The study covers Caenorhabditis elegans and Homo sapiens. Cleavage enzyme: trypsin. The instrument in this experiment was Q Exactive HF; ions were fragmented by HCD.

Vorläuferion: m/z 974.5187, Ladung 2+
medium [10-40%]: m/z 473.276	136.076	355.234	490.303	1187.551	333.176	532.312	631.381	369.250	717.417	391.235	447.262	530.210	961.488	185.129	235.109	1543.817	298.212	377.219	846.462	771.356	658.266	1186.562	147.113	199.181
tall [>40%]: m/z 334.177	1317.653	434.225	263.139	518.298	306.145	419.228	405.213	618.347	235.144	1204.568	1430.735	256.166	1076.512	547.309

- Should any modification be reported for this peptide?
  No, none.

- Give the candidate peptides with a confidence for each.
  - VYAALILQDDEVAITGEK (confident)

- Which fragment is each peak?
  immonium Y 136.076 | y1 147.113 | internal AL 185.129 | internal YA 235.109 | a2 235.144 | internal AAL 256.166 | b2 263.139 | internal ALI 298.212 | internal YAA 306.145 | y3 333.176 | b3 334.177 | internal ILQ 355.234 | internal AALI 369.250 | a4 377.219 | b4 405.213 | internal YAAL 419.228 | y4 434.225 | a5 490.303 | b5 518.298 | y5 547.309 | y6 618.347 | b6 631.381 | y7 717.417 | y8 846.462 | y9 961.488 | y10 1076.512 | y11-H2O 1186.562 | y11-NH3 1187.551 | y11 1204.568 | y12 1317.653 | y13 1430.735 | y14 1543.817

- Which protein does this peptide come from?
  Large ribosomal subunit protein P1 (rplp-1, P91913, Caenorhabditis elegans), residues 10 to 27.

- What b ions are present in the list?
  b2, b3, b4, b5 and b6.